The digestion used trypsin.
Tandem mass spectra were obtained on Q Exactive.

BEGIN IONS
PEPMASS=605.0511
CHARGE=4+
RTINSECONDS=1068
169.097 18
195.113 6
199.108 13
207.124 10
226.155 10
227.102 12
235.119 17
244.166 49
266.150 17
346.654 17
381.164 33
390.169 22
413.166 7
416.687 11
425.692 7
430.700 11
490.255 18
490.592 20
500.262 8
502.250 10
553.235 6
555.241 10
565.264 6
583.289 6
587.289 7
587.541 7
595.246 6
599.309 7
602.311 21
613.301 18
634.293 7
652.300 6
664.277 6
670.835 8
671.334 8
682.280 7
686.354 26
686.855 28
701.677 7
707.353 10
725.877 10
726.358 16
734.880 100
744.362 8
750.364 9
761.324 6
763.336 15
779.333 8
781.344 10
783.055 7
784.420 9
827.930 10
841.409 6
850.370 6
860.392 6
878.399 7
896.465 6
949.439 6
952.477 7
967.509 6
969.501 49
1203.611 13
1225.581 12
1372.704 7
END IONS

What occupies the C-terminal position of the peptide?
Lysine [K].

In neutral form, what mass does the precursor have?
Neutral mass = 4 × (m/z − 1.00728) = 2416.175 Da.

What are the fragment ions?
169.097 b2, 195.113 internal PP, 199.108 internal PE-CO, 207.124 internal PH-CO, 226.155 y2-H2O, 227.102 internal PE, 235.119 internal PH, 244.166 y2, 266.150 internal PPA, 413.166 internal PEGE, 416.687 b9-H2O 2+, 425.692 b9 2+, 490.255 y13 3+, 490.592 y13 3+ iso1, 500.262 internal PPAPH, 502.250 y4, 555.241 b6, 587.289 y22 4+, 587.541 y22 4+ iso1, 602.311 y10 2+, 686.354 y12 2+, 686.855 y12 2+ iso1, 707.353 y20 3+, 725.877 y13-H2O 2+, 726.358 y13-NH3 2+, 734.880 y13 2+, 750.364 y21 3+, 763.336 b8, 784.420 y14 2+, 827.930 y15 2+, 850.370 b9, 896.465 y16 2+, 949.439 b10, 952.477 y8-NH3, 967.509 y18 2+, 969.501 y8, 1203.611 y10

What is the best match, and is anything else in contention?
1) APEGEAAHSVPPAPHPVRDEEPK | 99%